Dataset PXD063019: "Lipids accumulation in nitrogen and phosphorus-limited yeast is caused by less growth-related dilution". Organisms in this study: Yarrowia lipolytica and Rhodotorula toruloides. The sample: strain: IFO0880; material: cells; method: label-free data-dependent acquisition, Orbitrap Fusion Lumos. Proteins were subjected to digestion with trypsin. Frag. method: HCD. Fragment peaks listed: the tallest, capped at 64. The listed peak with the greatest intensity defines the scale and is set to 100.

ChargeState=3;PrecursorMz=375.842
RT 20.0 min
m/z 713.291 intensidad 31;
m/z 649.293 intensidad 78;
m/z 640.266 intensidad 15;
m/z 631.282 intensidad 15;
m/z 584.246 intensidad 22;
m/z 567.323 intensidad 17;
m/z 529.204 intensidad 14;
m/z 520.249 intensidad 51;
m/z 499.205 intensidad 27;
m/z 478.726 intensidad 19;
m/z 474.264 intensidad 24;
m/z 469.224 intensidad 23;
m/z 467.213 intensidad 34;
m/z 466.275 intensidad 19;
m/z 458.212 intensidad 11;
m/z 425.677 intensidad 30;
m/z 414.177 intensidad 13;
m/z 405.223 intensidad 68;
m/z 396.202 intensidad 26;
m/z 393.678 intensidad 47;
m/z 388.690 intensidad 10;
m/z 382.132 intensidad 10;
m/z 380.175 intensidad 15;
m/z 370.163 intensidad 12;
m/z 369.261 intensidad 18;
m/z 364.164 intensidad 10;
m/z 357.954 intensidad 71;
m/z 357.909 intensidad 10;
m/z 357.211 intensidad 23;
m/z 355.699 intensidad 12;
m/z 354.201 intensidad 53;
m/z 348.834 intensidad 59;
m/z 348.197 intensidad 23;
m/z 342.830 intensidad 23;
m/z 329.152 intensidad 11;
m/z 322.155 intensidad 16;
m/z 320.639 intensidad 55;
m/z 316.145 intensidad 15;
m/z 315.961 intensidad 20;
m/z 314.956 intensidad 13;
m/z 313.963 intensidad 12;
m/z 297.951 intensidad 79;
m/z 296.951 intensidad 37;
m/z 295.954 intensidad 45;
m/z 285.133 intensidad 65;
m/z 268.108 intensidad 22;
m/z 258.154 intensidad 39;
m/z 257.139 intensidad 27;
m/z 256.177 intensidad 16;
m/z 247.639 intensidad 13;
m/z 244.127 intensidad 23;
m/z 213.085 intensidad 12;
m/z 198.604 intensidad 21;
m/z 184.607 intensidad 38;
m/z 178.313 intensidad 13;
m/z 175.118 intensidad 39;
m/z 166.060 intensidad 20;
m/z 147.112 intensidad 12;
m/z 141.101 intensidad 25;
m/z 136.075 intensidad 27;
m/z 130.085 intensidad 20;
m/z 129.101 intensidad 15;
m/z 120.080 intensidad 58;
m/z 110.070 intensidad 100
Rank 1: KFHEDFM[Oxidation]R
Assignment confidence: firm, 99%
Elemental formula: C50H72N14O14S
Explained intensity: 46%
Cleavages seen: 7 of 7
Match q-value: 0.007
Neutral mass: 1124.504 Da
Residues the ladder does not order: none
Peaks accounted for:
m/z 713.291 intensidad 31 y5;
m/z 649.293 intensidad 78 y5-CH4SO;
m/z 640.266 intensidad 15 b5-NH3;
m/z 631.282 intensidad 15 unassigned;
m/z 584.246 intensidad 22 y4;
m/z 567.323 intensidad 17 unassigned;
m/z 529.204 intensidad 14 internal FHED;
m/z 520.249 intensidad 51 y4-CH4SO;
m/z 499.205 intensidad 27 y7++;
m/z 478.726 intensidad 19 unassigned;
m/z 474.264 intensidad 24 unassigned;
m/z 469.224 intensidad 23 y3;
m/z 467.213 intensidad 34 y7-CH4SO++;
m/z 466.275 intensidad 19 unassigned;
m/z 458.212 intensidad 11 unassigned;
m/z 425.677 intensidad 30 y6++;
m/z 414.177 intensidad 13 internal FHE;
m/z 405.223 intensidad 68 y3-CH4SO;
m/z 396.202 intensidad 26 b3-NH3;
m/z 393.678 intensidad 47 b6-H2O++;
m/z 388.690 intensidad 10 unassigned;
m/z 382.132 intensidad 10 internal HED;
m/z 380.175 intensidad 15 unassigned;
m/z 370.163 intensidad 12 prec-NH3+++;
m/z 369.261 intensidad 18 unassigned;
m/z 364.164 intensidad 10 unassigned;
m/z 357.954 intensidad 71 unassigned;
m/z 357.909 intensidad 10 unassigned;
m/z 357.211 intensidad 23 unassigned;
m/z 355.699 intensidad 12 unassigned;
m/z 354.201 intensidad 53 unassigned;
m/z 348.834 intensidad 59 unassigned;
m/z 348.197 intensidad 23 unassigned;
m/z 342.830 intensidad 23 unassigned;
m/z 329.152 intensidad 11 b5++;
m/z 322.155 intensidad 16 y2;
m/z 320.639 intensidad 55 b5-NH3++;
m/z 316.145 intensidad 15 unassigned;
m/z 315.961 intensidad 20 unassigned;
m/z 314.956 intensidad 13 unassigned;
m/z 313.963 intensidad 12 unassigned;
m/z 297.951 intensidad 79 unassigned;
m/z 296.951 intensidad 37 unassigned;
m/z 295.954 intensidad 45 unassigned;
m/z 285.133 intensidad 65 unassigned;
m/z 268.108 intensidad 22 unassigned;
m/z 258.154 intensidad 39 y2-CH4SO;
m/z 257.139 intensidad 27 unassigned;
m/z 256.177 intensidad 16 unassigned;
m/z 247.639 intensidad 13 unassigned;
m/z 244.127 intensidad 23 unassigned;
m/z 213.085 intensidad 12 unassigned;
m/z 198.604 intensidad 21 b3-NH3++;
m/z 184.607 intensidad 38 unassigned;
m/z 178.313 intensidad 13 unassigned;
m/z 175.118 intensidad 39 y1;
m/z 166.060 intensidad 20 unassigned;
m/z 147.112 intensidad 12 unassigned;
m/z 141.101 intensidad 25 unassigned;
m/z 136.075 intensidad 27 unassigned;
m/z 130.085 intensidad 20 unassigned;
m/z 129.101 intensidad 15 unassigned;
m/z 120.080 intensidad 58 imm(F);
m/z 110.070 intensidad 100 imm(H)